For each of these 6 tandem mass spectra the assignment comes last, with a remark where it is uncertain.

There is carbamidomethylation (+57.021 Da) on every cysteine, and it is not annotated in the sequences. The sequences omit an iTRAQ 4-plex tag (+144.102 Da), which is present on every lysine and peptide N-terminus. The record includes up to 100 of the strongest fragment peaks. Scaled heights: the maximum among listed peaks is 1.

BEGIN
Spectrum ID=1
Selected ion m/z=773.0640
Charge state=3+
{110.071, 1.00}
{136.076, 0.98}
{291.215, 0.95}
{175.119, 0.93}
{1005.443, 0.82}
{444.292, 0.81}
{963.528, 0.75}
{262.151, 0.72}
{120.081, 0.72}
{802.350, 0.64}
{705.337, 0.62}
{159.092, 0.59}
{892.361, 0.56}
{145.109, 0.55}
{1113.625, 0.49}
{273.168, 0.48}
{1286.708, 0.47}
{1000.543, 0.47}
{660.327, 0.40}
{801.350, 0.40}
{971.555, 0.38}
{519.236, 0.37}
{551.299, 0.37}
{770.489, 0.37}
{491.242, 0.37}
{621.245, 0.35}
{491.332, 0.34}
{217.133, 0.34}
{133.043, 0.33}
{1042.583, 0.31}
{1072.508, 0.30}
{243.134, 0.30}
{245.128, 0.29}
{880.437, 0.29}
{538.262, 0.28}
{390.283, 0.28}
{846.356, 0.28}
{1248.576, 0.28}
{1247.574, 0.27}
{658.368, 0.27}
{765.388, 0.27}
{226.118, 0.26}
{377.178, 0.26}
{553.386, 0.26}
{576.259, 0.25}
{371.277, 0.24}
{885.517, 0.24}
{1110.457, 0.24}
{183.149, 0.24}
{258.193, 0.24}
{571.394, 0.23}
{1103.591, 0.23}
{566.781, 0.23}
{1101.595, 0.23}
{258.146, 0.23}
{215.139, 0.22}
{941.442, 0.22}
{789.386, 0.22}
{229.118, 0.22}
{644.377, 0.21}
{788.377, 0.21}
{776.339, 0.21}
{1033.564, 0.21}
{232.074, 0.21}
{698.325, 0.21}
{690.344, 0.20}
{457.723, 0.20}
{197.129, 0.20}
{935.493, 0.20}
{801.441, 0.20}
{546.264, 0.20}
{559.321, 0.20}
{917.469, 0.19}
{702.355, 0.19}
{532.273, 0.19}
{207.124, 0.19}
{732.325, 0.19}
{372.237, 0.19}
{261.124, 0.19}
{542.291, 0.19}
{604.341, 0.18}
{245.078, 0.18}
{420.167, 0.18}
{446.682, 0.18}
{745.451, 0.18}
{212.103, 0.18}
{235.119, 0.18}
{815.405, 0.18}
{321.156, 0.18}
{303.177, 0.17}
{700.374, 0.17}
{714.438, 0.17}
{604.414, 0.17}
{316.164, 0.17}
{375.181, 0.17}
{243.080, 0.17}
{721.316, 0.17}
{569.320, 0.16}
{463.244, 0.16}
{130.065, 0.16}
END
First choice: TNMVDM(ox)ITHLDDLQLIQR picked at isotope +1 (0.80); else other (0.20)
Annotation: immonium H 110.071, whole tag 145.109, y1 175.119, y2 303.177, a3 463.244, b3 491.242, b5 705.337, y6 770.489, b6-CH4SO 788.377, b6-CH4SO isotope 789.386, y7 885.517, y8 1000.543, y9 1113.625

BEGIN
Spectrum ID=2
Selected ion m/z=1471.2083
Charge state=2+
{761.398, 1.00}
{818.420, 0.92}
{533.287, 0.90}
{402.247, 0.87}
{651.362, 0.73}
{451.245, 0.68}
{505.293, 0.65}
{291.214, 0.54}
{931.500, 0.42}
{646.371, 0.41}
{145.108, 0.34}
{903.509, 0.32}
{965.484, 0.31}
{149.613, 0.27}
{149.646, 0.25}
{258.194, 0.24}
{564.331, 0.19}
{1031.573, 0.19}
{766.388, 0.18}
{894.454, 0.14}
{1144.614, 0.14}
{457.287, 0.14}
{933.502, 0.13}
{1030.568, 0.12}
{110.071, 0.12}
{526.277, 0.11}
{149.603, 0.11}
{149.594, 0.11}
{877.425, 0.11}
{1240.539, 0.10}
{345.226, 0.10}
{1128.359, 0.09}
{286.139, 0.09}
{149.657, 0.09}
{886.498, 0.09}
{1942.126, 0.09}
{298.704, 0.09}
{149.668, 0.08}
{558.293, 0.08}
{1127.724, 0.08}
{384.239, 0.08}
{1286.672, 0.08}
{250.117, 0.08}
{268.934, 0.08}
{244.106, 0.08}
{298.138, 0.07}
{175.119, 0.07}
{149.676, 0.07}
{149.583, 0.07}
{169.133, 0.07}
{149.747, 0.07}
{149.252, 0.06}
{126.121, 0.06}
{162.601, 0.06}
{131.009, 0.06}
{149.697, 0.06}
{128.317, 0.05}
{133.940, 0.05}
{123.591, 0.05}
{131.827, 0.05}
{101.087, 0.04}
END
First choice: LSGMLDGLVNVGWVDCDAQDSLCK picked at isotope +1 (0.99)
Elemental formula: C119[13C]6H202N32[15N]2O41S3
Cleavages seen: 18 of 23
Annotation: whole tag 145.108, int GW 244.106, b1 258.194, int LDG 286.139, y1 291.214, b2 345.226, b3-H2O 384.239, b3 402.247, y2 451.245, a4 505.293, b4 533.287, y3 564.331, b5 646.371, y4 651.362, b6 761.398, y5 766.388, b7 818.420, y6-NH3 877.425, y6 894.454, a8 903.509, b8 931.500, y7 965.484, b9 1030.568, b9 isotope 1031.573, b10 1144.614, y9 1240.539

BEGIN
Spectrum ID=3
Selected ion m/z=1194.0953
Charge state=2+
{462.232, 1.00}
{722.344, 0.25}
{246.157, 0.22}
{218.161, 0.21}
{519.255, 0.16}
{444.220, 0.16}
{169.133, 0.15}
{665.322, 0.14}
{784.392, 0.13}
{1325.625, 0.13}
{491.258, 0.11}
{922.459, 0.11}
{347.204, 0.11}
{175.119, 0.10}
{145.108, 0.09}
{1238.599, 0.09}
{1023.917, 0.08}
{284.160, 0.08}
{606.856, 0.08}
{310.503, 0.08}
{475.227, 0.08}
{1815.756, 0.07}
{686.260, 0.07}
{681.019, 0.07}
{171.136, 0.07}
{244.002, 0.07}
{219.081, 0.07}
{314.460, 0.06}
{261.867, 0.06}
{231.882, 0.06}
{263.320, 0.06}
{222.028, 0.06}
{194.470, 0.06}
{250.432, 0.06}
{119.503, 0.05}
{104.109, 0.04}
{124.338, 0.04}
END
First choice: TTN(deam)GPVSLFSTTNTVGSSGTTGR (0.90)
Elemental formula: C96[13C]3H163N28[15N]O39
Mass error: +1.1 ppm
Cleavages seen: 11 of 22
Annotation: whole tag 145.108, y1 175.119, a1 218.161, b1 246.157, int PVS 284.160, b2 347.204, b3-H2O 444.220, b3 462.232, y5 491.258, b4 519.255, y7 665.322, y8 722.344, b7-H2O 784.392, y10 922.459, y13 1238.599, y14 1325.625

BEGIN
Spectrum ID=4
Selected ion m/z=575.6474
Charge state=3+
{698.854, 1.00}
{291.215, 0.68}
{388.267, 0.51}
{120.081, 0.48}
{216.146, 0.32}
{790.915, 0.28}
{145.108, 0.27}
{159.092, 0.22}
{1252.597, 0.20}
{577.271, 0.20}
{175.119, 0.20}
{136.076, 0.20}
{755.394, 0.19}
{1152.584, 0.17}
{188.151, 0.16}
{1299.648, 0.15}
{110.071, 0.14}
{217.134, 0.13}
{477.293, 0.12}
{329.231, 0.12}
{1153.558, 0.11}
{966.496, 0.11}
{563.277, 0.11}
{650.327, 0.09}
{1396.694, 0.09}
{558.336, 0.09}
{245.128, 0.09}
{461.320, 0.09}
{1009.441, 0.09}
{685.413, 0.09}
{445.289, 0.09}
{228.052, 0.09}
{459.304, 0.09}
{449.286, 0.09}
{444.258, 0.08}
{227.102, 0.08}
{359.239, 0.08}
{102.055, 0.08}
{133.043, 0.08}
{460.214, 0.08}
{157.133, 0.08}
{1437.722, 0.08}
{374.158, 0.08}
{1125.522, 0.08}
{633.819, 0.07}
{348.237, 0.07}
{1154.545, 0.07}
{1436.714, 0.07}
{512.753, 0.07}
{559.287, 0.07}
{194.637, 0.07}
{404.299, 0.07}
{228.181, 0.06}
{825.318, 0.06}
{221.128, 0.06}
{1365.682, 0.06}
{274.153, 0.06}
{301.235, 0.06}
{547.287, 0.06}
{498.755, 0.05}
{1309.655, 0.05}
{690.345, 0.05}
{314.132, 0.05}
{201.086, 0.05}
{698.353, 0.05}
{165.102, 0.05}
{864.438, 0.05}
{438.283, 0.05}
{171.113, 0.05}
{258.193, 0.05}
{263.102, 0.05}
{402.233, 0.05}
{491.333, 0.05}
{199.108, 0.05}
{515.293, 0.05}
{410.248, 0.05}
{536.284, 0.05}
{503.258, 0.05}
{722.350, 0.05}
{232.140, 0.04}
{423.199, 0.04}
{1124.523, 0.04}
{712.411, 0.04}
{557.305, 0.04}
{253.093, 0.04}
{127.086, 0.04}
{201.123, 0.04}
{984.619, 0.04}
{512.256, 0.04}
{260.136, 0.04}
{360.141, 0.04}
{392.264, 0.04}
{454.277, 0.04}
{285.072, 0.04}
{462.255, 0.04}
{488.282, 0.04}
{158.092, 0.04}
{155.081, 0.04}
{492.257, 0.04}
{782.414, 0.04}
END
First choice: ALPFWNEEIAPK and a sodium ion in place of a proton (+21.982 Da), position not fixed by the fragments (0.90)
Annotation: immonium E 102.055, immonium F 120.081, whole tag 145.108, immonium W 159.092, a1 188.151, y2++ 194.637, b1 216.146, int PF-CO 217.134, int PF 245.128, y1 291.215, a2 301.235, b2 329.231, y2 388.267, y3 459.304, y9++ 650.327, y10-NH3++ 690.345, y10++ 698.854, y11++ 755.394, int PFWNE(na)E 825.318, y7 966.496, y8 1152.584, y9 1299.648, y10 1396.694

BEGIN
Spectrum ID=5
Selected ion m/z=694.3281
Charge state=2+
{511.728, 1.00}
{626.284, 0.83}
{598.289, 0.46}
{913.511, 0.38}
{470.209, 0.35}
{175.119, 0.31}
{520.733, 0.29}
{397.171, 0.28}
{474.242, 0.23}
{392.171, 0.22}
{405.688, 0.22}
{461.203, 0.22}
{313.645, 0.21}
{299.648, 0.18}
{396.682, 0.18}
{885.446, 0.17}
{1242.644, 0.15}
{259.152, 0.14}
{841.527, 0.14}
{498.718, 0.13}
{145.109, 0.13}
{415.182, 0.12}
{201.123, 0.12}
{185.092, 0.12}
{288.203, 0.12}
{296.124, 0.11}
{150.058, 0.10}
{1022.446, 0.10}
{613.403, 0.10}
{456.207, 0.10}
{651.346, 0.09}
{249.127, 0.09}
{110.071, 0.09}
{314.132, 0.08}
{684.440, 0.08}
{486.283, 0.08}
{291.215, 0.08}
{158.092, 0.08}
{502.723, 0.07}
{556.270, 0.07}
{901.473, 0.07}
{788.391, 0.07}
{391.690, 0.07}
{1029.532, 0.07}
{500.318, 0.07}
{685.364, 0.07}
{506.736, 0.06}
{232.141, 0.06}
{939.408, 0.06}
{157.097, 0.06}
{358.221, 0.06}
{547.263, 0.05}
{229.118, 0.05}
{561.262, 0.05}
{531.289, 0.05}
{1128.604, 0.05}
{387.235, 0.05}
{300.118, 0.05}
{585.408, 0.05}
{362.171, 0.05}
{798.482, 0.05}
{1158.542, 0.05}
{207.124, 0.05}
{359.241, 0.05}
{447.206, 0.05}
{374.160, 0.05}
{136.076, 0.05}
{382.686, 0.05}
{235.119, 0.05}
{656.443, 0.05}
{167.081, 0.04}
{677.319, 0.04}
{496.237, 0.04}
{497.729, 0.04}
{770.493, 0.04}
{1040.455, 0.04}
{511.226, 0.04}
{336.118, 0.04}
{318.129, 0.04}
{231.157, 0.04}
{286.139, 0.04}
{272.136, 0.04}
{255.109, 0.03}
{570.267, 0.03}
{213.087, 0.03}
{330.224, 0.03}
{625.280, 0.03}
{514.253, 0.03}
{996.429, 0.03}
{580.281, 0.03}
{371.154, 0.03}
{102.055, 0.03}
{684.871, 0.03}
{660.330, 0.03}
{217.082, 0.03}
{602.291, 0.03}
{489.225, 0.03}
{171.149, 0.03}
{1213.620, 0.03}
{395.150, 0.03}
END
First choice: SCPHPSETVVM (0.99)
Elemental formula: C55[13C]3H94N15[15N]O19S2
Mass error: +1.6 ppm
Cleavages seen: 10 of 10
Cleavage: one end was not made by the enzyme
Annotation: immonium E 102.055, immonium H 110.071, whole tag 145.109, y1 150.058, b1 232.141, y2 249.127, int PSE-H2O 296.124, int SET-H2O 300.118, int PSE 314.132, int SET 318.129, b5++ 362.171, b2-H2O 374.160, b2 392.171, int CPH 395.150, b6-H2O++ 396.682, b6++ 405.688, int PSET 415.182, b7-H2O++ 461.203, b7++ 470.209, b3 489.225, b8-H2O++ 511.728, int PSETV 514.253, b8++ 520.733, b9-H2O++ 561.262, b9++ 570.267, a4 598.289, b4 626.284, b7 939.408, b8-H2O 1022.446, b8 1040.455

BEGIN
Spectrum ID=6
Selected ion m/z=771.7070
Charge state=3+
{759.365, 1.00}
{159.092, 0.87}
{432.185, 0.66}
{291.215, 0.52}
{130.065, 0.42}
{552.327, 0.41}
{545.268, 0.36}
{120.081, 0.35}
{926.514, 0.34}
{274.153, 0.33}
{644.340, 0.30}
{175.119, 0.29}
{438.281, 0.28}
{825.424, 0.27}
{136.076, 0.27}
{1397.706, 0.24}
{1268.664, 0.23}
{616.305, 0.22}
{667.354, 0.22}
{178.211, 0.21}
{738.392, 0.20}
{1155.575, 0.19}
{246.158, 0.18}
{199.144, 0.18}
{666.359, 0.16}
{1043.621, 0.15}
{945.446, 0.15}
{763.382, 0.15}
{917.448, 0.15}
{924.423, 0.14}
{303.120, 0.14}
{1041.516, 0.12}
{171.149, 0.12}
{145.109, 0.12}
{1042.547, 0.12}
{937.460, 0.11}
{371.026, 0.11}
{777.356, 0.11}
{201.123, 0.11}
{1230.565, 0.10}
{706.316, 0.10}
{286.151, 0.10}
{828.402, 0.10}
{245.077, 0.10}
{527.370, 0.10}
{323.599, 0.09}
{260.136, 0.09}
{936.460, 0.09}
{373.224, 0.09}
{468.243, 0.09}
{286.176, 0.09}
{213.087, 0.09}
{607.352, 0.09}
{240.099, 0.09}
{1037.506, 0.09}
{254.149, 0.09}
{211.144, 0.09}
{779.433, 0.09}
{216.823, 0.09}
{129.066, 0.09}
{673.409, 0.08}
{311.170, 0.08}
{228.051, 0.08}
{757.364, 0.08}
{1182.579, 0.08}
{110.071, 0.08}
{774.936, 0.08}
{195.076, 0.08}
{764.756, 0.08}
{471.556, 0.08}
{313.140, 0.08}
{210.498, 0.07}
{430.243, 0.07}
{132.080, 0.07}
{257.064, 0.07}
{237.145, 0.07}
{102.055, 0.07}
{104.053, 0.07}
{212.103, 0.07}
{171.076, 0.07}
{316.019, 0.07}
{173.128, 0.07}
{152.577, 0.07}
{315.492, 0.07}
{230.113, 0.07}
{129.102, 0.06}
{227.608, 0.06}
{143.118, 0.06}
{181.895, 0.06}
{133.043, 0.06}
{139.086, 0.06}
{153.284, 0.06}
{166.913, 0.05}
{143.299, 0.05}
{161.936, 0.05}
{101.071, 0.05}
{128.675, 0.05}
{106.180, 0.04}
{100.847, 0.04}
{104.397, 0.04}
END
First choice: DGDLVDWWTQQSAN(deam)NFK (0.98)
Elemental formula: C98[13C]6H149N25[15N]2O33
Mass error: +1.7 ppm
Cleavages seen: 13 of 16
Annotation: immonium Q 101.071, immonium F 120.081, whole tag 145.109, immonium W 159.092, b1 260.136, y1 291.215, b3 432.185, y2 438.281, y7-H2O++ 468.243, b4 545.268, y3 552.327, b5 644.340, y4 667.354, y5 738.392, b6 759.365, y6 825.424, a7 917.448, y7-NH3 936.460, b7 945.446, y9 1182.579

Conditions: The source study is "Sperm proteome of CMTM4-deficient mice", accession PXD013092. Origin (species): Mus musculus. Experimental condition: material: sperm; itraq mix: Cmtm4 knockout and wild type. The protein sample was treated with trypsin for digestion. Data were collected on Q Exactive.